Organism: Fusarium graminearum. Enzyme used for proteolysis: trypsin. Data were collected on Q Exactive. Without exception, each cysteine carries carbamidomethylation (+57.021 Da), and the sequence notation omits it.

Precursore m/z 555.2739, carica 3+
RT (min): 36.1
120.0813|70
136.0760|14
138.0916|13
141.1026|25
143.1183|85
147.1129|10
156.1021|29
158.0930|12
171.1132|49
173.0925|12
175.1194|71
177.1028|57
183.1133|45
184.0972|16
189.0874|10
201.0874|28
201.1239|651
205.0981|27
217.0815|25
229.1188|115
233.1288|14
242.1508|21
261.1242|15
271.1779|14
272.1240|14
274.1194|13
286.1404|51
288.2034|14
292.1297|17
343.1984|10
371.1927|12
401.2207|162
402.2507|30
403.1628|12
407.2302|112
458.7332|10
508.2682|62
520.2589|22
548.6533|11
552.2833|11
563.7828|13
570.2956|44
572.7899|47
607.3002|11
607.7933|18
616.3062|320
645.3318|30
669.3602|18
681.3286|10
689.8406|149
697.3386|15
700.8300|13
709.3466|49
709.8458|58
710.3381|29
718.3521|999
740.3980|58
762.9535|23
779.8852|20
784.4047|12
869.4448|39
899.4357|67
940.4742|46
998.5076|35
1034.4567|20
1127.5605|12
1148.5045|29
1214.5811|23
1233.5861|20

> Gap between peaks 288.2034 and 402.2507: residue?
Gap 114.0473: asparagine (N), residue mass 114.0429.

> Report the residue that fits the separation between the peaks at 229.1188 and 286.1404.
They sit 57.0216 apart, and that matches glycine (G) (residue mass 57.0215).

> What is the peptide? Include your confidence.
DLGFSEVDRNENIR (prob. 0.99)

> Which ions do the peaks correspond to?
120.0813 = immonium F, 143.1183 = int. LG-CO, 158.0930 = y1-NH3, 171.1132 = int. LG, 175.1194 = y1, 177.1028 = int. GF-CO, 189.0874 = int. SE-CO, 201.1239 = a2, 205.0981 = int. GF, 217.0815 = int. SE, 229.1188 = b2, 271.1779 = y2-NH3, 274.1194 = int. GFS-H2O, 286.1404 = b3, 288.2034 = y2, 292.1297 = int. GFS, 401.2207 = y6(2+), 402.2507 = y3, 458.7332 = y7(2+), 508.2682 = y8(2+), 563.7828 = y9-H2O(2+), 572.7899 = y9(2+), 607.3002 = y10-H2O(2+), 607.7933 = y10-NH3(2+), 616.3062 = y10(2+), 645.3318 = y5, 681.3286 = y11-NH3(2+), 689.8406 = y11(2+), 709.3466 = y12-H2O(2+), 709.8458 = y12-H2O(2+)+i, 718.3521 = y12(2+), 784.4047 = y6-NH3, 899.4357 = y7-NH3, 998.5076 = y8-NH3, 1214.5811 = y10-NH3

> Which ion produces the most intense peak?
m/z 718.3521 is labelled y12(2+), which refers to the last 12 residues (GFSEVDRNENIR), charge 2+.